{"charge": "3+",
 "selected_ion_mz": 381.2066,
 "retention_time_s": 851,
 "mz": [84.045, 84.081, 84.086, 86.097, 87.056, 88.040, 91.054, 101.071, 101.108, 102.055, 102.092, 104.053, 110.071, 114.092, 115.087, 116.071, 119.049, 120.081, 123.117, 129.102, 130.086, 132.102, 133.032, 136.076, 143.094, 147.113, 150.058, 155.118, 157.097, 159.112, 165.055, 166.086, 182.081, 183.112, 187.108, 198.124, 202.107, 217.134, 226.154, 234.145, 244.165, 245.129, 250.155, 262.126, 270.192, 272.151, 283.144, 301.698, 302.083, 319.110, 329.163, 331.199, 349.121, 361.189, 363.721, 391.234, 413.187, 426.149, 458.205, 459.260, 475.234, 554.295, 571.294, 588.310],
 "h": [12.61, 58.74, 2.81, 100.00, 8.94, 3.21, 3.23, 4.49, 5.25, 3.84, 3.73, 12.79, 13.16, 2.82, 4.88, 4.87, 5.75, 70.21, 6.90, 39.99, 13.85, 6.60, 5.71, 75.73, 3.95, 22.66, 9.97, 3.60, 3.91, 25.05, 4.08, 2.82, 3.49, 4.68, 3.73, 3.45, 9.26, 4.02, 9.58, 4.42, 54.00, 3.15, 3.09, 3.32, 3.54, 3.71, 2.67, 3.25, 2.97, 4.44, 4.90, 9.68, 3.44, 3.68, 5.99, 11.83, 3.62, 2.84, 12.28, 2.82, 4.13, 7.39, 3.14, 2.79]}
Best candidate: KTMNIYFPK
How sure: very high
Alternatives: -
Modified residues: none | Monoisotopic mass: 1140.6002 Da | Precursor error: -1.9 ppm | Share of listed intensity explained: 70% | Backbone bonds with an ion: 6 of 8 | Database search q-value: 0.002 | Species: Homo sapiens | Measured neutral mass: 1140.598 Da | Order not fixed by the main ion series: K1-M3
Annotated peaks: 84.08 -> immonium K-NH3; 86.10 -> immonium L/I; 87.06 -> immonium N; 101.11 -> a1; 104.05 -> immonium M; 120.08 -> immonium F; 129.10 -> y1-H2O; 130.09 -> y1-NH3; 136.08 -> immonium Y; 147.11 -> y1; 217.13 -> internal FP-CO; 226.15 -> y2-H2O; 244.17 -> y2; 245.13 -> internal FP; 361.19 -> b3; 391.23 -> y3; 458.21 -> b4-NH3; 475.23 -> b4; 554.30 -> y4; 571.29 -> b5-NH3; 588.31 -> b5

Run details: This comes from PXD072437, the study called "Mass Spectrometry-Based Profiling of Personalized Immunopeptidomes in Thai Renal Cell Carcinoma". The origin of the sample is Homo sapiens. Conditions of this sample: material: kidney tumour tissue; clinical group: renal cell carcinoma; extract: HLA class I immunopeptides (W6/32 immunoprecipitation); fraction: 3. Undigested sample; no protease applied. For these measurements the instrument was Q Exactive HF.